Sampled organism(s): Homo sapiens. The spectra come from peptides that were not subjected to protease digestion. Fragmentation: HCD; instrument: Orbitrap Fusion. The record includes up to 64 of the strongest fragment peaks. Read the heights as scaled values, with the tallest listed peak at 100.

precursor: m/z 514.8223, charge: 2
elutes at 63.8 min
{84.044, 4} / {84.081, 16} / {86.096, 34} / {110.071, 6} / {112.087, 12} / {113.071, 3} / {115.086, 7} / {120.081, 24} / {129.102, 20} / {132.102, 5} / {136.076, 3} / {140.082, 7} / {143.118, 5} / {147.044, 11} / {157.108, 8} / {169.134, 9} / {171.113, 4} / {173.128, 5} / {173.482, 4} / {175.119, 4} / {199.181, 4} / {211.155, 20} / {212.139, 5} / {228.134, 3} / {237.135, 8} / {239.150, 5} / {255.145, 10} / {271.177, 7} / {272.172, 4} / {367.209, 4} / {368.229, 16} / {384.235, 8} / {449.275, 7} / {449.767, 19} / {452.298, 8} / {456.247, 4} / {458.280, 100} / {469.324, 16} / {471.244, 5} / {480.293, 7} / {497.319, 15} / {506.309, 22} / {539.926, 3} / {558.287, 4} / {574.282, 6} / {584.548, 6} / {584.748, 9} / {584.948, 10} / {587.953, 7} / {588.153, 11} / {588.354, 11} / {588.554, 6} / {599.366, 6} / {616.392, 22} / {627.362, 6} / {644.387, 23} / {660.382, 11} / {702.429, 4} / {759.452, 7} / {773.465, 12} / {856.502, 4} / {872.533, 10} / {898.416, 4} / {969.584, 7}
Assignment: RVAGIFPRL [0.99]
Mods: none | Molecular formula: C48H81N15O10 | Intensity explained: 39% | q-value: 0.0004 | Organism: Homo sapiens
What each peak is: immonium L/I (86.096) | immonium F (120.081) | b6 (644.387) | precursor-NH3(2+) (506.309) | a6 (616.392) | y3-NH3 (368.229) | a5 (469.324) | b5 (497.319) | immonium R-NH3 (112.087) | y7 (773.465) | y8 (872.533) | b4 (384.235) | y2-NH3 (271.177) | b5-NH3 (480.293) | b8(2+) (449.275) | b6-NH3 (627.362) | y1 (132.102) | b2-NH3 (239.150) | y6 (702.429) | b4-NH3 (367.209) | internal VAG (228.134)